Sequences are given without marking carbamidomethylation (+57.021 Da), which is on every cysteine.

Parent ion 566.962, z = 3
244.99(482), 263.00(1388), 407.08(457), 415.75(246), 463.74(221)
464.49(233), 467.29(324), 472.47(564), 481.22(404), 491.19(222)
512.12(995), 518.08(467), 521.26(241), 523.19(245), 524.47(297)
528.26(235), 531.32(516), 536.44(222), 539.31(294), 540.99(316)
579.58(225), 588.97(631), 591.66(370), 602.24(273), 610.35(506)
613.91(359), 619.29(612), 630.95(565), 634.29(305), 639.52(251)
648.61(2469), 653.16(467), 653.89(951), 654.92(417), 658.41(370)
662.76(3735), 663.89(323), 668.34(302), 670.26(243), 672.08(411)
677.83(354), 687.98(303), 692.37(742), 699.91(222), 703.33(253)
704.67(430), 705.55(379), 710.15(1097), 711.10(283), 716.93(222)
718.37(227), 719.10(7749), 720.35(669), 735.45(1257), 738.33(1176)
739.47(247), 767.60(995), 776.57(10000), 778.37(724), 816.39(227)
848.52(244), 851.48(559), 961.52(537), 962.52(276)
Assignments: 263.00 is y2; 523.19 is y4; 610.35 is y5; 738.33 is y6; 851.48 is y7; 619.29 is b6; 848.52 is b8; 961.52 is b9; 662.76 is b12^2; 719.10 is b13^2; 776.57 is b14^2; 602.24 is b6-17; 710.15 is b13-18^2; 767.60 is b14-18^2; 739.47 is y6 13C
Best candidate: GAKQSFTQLKSFLDE 0.99
PTMs: none | Formula: C76H119N19O25 | Calculated monoisotopic mass: 1697.8625 Da | Bond coverage: 8 of 14 | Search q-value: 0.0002 | Species: Schizosaccharomyces pombe | Neutral mass: 1697.864 Da | Residues whose order the peaks leave open: G1-F6, T7-Q8

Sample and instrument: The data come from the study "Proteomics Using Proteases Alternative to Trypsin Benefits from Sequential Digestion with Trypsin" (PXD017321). Organism: Schizosaccharomyces pombe OY26. Sample conditions: strain: oy26; material: whole cell lysate; extract: in-gel digest with GluC. Cleaved with Glu-C. Spectra were acquired by CID fragmentation; the instrument was LTQ Orbitrap Elite. Fragments were measured at unit resolution, so match them within 0.5 m/z.